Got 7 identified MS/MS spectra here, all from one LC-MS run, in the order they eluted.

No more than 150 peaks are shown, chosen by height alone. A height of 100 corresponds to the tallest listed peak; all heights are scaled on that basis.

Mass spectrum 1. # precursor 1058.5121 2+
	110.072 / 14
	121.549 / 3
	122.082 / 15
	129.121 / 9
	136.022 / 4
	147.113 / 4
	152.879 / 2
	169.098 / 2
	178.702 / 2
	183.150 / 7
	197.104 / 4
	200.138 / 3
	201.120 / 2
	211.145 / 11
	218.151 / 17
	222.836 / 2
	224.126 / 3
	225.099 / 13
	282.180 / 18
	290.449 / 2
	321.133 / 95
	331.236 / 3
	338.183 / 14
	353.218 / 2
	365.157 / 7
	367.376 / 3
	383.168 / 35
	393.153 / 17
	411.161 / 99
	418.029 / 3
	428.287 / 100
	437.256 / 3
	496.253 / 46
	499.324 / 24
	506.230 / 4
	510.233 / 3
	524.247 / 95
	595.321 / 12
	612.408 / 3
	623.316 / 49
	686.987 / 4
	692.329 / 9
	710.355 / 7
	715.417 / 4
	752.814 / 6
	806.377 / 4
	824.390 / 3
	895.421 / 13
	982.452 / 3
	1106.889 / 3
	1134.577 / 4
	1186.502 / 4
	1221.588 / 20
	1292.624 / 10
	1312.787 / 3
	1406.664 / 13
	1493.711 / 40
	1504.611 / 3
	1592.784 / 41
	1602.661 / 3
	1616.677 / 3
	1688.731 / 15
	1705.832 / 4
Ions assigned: immonium H at 110.072, y1+ at 147.113, int AP at 169.098, int PL-CO at 183.150, int SH-CO at 197.104, y2-H2O+ at 200.138, y2-NH3+ at 201.120, int PL at 211.145, y2+ at 218.151, int SH at 225.099, int LAP at 282.180, y3+ at 331.236, int SHI at 338.183, int APLA at 353.218, a4+ at 383.168, b4-H2O+ at 393.153, b4+ at 411.161, y4+ at 428.287, a5+ at 496.253, y5+ at 499.324, b5-H2O+ at 506.230, b5+ at 524.247, a6+ at 595.321, y6+ at 612.408, b6+ at 623.316, b7-H2O+ at 692.329, b7+ at 710.355, y7+ at 715.417, b15++ at 752.814, b8-H2O+ at 806.377, b8+ at 824.390, b9+ at 895.421, b10+ at 982.452, y11+ at 1134.577, b12+ at 1186.502, y12+ at 1221.588, y13+ at 1292.624, y14+ at 1406.664, y15+ at 1493.711, b15+ at 1504.611, y16+ at 1592.784, b17+ at 1688.731, y17+ at 1705.832
Putative peptide: ADSHIVSNASCTTNCLAPLAK (confident)
Explained intensity: 82% | Precursor neutral mass: 2115.010 Da

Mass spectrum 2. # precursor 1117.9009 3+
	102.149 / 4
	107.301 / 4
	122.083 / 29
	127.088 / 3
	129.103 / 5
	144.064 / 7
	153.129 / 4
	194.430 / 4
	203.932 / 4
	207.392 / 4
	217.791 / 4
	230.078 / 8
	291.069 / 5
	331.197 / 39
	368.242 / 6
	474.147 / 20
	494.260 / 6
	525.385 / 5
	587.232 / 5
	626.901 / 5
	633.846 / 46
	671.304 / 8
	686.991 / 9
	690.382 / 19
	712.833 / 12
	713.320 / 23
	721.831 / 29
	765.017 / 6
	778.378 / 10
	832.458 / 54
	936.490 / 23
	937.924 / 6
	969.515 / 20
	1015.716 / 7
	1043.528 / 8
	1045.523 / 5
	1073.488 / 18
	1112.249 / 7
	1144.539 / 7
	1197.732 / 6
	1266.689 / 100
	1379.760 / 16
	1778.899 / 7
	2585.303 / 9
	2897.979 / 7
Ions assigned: y1-H2O+ at 129.103, b2+ at 230.078, y3+ at 331.197, b4+ at 474.147, y4+ at 494.260, b5+ at 587.232, y11++ at 633.846, b12-H2O++ at 671.304, y12++ at 690.382, b13-H2O++ at 721.831, b14-H2O++ at 778.378, y7+ at 832.458, y8+ at 969.515, b20++ at 1043.528, b9+ at 1073.488, b10+ at 1144.539, y11+ at 1266.689, y12+ at 1379.760
Putative peptide: NDDELNKLMANTTIADGGVLPSIHPQLYPSK (probable)
Explained intensity: 66% | Precursor neutral mass: 3350.681 Da

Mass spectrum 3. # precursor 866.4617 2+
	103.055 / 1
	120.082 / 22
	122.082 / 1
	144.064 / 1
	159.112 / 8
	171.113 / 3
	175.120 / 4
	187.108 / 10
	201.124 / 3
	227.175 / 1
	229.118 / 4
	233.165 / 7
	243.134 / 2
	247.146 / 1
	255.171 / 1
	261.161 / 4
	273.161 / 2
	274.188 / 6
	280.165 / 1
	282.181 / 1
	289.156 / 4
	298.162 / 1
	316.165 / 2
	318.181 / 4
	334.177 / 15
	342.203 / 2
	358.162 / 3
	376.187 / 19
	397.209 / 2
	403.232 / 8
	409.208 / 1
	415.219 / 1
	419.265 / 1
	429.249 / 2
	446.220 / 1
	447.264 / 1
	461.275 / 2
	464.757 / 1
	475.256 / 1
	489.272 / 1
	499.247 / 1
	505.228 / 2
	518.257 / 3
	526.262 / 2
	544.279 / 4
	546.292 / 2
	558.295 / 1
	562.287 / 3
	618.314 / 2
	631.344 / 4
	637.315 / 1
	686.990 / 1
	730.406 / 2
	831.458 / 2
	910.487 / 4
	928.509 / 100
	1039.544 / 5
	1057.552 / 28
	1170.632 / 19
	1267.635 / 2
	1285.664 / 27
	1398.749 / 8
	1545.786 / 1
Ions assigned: immonium F at 120.082, a2+ at 159.112, y1+ at 175.120, b2+ at 187.108, int TV at 201.124, int LD at 229.118, int FL-CO at 233.165, int LE at 243.134, int VF at 247.146, int FL at 261.161, y2+ at 274.188, b3-H2O+ at 316.165, b3+ at 334.177, int LDL at 342.203, int DLE at 358.162, int FLD at 376.187, y3+ at 403.232, a4+ at 419.265, b4-H2O+ at 429.249, b4+ at 447.264, y8++ at 464.757, int VFLD at 475.256, int FLDL at 489.272, y4+ at 518.257, b5-H2O+ at 544.279, b5+ at 562.287, y5+ at 631.344, y6+ at 730.406, y7+ at 831.458, y8+ at 928.509, y9-H2O+ at 1039.544, y9+ at 1057.552, y10+ at 1170.632, y11+ at 1285.664, y12+ at 1398.749
Putative peptide: SVFLDLEPTVIDEVR (confident)
Explained intensity: 89% | Precursor neutral mass: 1730.909 Da

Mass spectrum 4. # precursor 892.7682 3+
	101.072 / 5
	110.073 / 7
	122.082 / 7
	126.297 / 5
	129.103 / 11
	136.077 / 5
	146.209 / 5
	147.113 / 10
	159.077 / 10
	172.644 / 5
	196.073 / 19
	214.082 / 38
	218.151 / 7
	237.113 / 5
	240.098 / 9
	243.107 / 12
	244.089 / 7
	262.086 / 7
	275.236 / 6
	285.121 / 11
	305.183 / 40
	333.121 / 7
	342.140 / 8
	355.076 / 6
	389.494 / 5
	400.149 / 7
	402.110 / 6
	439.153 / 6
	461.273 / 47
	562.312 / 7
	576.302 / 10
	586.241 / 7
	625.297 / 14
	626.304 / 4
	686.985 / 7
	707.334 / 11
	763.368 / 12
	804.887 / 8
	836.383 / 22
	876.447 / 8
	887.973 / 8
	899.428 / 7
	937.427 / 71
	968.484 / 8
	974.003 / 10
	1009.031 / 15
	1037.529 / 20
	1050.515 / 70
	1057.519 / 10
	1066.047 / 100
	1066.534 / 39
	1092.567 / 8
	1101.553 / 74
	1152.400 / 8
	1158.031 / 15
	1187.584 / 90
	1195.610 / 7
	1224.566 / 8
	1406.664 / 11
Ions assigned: immonium Q at 101.072, y1-H2O+ at 129.103, y1+ at 147.113, int SA at 159.077, b3-H2O+ at 214.082, y2+ at 218.151, int NQ at 243.107, b4-H2O+ at 285.121, y3+ at 305.183, b5-H2O+ at 342.140, y5+ at 461.273, y6+ at 576.302, y7+ at 707.334, b18-H2O++ at 804.887, y8+ at 836.383, y9+ at 937.427, y19++ at 1009.031, y20++ at 1037.529, y10+ at 1050.515, y21-NH3++ at 1057.519, y21++ at 1066.047, y22-H2O++ at 1092.567, y22++ at 1101.553, y24++ at 1187.584
Putative peptide: GSSAGDAGGAGDRVINQLLTEMDGVSAK (confident)
Explained intensity: 70% | Precursor neutral mass: 2675.283 Da

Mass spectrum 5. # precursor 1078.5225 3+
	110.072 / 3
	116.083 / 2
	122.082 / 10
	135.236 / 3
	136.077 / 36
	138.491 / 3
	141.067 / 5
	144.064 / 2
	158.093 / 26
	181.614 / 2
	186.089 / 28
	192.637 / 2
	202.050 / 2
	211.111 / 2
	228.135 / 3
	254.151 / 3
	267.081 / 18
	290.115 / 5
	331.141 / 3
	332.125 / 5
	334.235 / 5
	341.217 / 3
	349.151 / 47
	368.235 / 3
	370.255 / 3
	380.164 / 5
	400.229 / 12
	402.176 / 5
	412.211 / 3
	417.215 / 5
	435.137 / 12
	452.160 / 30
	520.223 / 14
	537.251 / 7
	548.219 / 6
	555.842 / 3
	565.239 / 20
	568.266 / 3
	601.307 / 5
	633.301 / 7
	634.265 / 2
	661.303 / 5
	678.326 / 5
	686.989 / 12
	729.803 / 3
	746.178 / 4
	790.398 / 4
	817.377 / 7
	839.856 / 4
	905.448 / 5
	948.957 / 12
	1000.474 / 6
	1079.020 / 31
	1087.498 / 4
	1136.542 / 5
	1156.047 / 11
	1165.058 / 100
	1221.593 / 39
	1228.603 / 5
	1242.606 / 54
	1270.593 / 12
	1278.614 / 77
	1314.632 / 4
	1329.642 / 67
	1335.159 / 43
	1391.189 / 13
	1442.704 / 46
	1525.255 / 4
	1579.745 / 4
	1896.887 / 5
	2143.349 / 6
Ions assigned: immonium H at 110.072, immonium Y at 136.077, a2+ at 158.093, b2+ at 186.089, int LN at 228.135, int YC at 267.081, b3-H2O+ at 331.141, b3-NH3+ at 332.125, int LLN at 341.217, b3+ at 349.151, int YCL at 380.164, y4+ at 400.229, b4-NH3+ at 435.137, b4+ at 452.160, a5+ at 537.251, b5-NH3+ at 548.219, b5+ at 565.239, y6+ at 601.307, b6-NH3+ at 661.303, b6+ at 678.326, y16++ at 790.398, y8+ at 817.377, b8+ at 905.448, y19++ at 948.957, y10-NH3+ at 1000.474, y22++ at 1136.542, y23-H2O++ at 1156.047, y23++ at 1165.058, y24++ at 1221.593, y13+ at 1242.606, y25++ at 1278.614, y14+ at 1329.642, y26++ at 1335.159, y15+ at 1442.704, y19+ at 1896.887
Putative peptide: NAYCLLNLGDFITTDHISPAGSISENSPAGR (confident)
Explained intensity: 79% | Precursor neutral mass: 3232.546 Da

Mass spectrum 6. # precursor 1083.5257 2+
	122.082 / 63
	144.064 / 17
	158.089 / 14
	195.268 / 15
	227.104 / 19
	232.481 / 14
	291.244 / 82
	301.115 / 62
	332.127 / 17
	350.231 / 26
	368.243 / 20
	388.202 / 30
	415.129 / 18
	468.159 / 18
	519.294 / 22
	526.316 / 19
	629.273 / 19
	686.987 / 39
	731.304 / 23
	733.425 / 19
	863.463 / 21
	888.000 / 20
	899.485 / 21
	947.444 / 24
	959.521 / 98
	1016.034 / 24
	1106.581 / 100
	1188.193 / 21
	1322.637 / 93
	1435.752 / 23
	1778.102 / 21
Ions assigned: b3+ at 301.115, int EMA at 332.127, y3-H2O+ at 388.202, b4-NH3+ at 415.129, y4+ at 519.294, b7+ at 731.304, y6+ at 733.425, y8+ at 959.521, y9+ at 1106.581, y12+ at 1435.752
Putative peptide: GNEMAEVLSEFPELTIQMK (probable)
Explained intensity: 40% | Precursor neutral mass: 2165.037 Da

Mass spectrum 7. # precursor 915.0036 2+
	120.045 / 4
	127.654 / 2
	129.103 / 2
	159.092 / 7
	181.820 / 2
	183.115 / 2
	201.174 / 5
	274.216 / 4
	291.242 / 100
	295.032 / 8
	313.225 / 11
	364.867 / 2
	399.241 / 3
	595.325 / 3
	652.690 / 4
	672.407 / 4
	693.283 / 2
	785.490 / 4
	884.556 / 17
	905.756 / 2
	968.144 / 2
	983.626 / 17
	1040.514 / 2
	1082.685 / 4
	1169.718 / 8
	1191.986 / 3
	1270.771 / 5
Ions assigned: y6+ at 672.407, y7+ at 785.490, y8+ at 884.556, y9+ at 983.626, y10+ at 1082.685, y11+ at 1169.718, y12+ at 1270.771
Putative peptide: EVGDGTTSVVVLAAELLR (probable)
Explained intensity: 26% | Precursor neutral mass: 1827.993 Da

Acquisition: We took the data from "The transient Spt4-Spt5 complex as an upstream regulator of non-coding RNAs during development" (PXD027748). Taxon: Paramecium tetraurelia. The sample: material: whole-cell extract; time: beginning of sexual cycle (meiosis); medium: WGP medium, then starved; extract: anti-FLAG immunoprecipitate. Enzyme: trypsin. Instrument = Q Exactive.